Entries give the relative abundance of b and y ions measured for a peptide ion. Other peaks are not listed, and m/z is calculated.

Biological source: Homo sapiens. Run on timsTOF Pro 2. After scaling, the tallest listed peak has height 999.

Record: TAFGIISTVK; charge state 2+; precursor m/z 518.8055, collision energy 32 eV
377.18:278 b_4 / 434.26:244 y_4 / 547.34:246 y_5 / 660.43:190 y_6
717.45:999 y_7 / 864.52:504 y_8 / 935.56:204 y_9

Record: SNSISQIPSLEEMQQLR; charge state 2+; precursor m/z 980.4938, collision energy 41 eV
289.11:84 b_3 / 402.20:514 b_4 / 544.32:365 y_4 / 617.29:314 b_6
730.37:999 b_7 / 933.45:408 y_7 / 1133.56:270 y_9 / 1230.61:441 y_10
1285.63:376 b_12 / 1343.70:328 y_11

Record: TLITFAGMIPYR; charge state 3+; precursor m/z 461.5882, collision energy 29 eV
435.24:999 y_3 / 548.32:999 y_4 / 576.34:493 b_5 / 641.35:410 y_11++
704.40:807 b_7 / 736.38:746 y_6 / 807.42:595 y_7

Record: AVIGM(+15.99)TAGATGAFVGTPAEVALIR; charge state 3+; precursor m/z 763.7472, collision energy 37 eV
589.30:812 b_6 / 636.87:999 y_12++ / 717.36:614 b_8 / 788.40:666 b_9
868.53:479 y_8 / 946.47:532 b_11 / 969.57:356 y_9 / 1017.50:479 b_12
1026.59:631 y_10

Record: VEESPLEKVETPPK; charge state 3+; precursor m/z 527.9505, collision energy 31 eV
244.17:470 y_2 / 341.22:999 y_3 / 442.27:368 y_4 / 445.19:340 b_4
506.27:342 b_9++ / 569.33:399 y_10++ / 571.31:422 y_5 / 612.85:671 y_11++
621.32:425 b_11++ / 655.33:198 b_6 / 670.38:207 y_6 / 677.37:982 y_12++
741.89:368 y_13++ / 798.47:286 y_7 / 912.47:71 b_8 / 927.51:255 y_8
1011.54:65 b_9 / 1224.68:59 y_11

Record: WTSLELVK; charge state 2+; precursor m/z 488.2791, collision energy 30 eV
246.18:678 y_2 / 288.13:384 b_2 / 359.27:544 y_3 / 488.25:768 b_4
488.31:862 y_4 / 688.42:854 y_6 / 730.38:396 b_6 / 789.47:999 y_7
829.45:513 b_7

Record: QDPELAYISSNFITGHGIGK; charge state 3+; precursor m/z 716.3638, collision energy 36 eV
609.32:794 y_12++ / 669.37:494 y_7 / 747.39:168 y_14++ / 782.45:762 y_8
817.37:999 b_7 / 952.50:683 y_18++ / 1564.81:405 y_15

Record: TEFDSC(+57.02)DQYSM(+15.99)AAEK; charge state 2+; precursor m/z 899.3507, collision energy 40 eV
347.19:999 y_3 / 418.23:773 y_4 / 652.30:919 y_6 / 815.36:729 y_7
943.42:780 y_8